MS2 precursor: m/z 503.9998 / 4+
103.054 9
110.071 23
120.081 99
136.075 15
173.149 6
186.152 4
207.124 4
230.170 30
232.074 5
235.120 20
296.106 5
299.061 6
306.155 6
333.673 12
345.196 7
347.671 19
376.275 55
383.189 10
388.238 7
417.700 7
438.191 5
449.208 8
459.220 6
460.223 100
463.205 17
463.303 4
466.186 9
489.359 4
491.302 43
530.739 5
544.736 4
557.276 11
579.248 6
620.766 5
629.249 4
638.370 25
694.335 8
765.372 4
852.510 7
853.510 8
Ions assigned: y1 376.275; y2 491.302; y3 638.370; b1 345.196; b2 460.223; b3 557.276; b4 694.335; b4 2+ 347.671; b5 765.372; b5 2+ 383.189; b6 2+ 463.205; b7 2+ 544.736; b8-H2O 2+ 579.248; PH-CO internal 207.124; AC(+57.02) internal 232.074; PH internal 235.120; PHA internal 306.155; PHAC(+57.02) internal 466.186; PHAC(+57.02)Y internal 629.249; imm(H) 110.071; imm(F) 120.081; imm(Y) 136.075; tag ion 230.170
Proposed peptide: (+229.16)-DDPHAC(+57.02)YSTVFDK(+229.16)
Match probability: 99%
Mods: a TMT 6/10/11-plex tag on the N-terminus, carbamidomethylation on C6 and a TMT 6/10/11-plex tag on K13
Chemical formula: C83[13C]8H135N19[15N]2O28S
Theoretical neutral mass: 2011.9715 Da
Precursor mass error: -0.7 ppm
Explained intensity: 83%
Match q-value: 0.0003
Protein: Albumin (ALB, P02769)

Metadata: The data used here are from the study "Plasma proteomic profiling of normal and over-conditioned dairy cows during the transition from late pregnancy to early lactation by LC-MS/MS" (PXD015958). Species: Bos taurus. The digest was prepared with trypsin. Instrument of acquisition: Q Exactive Plus.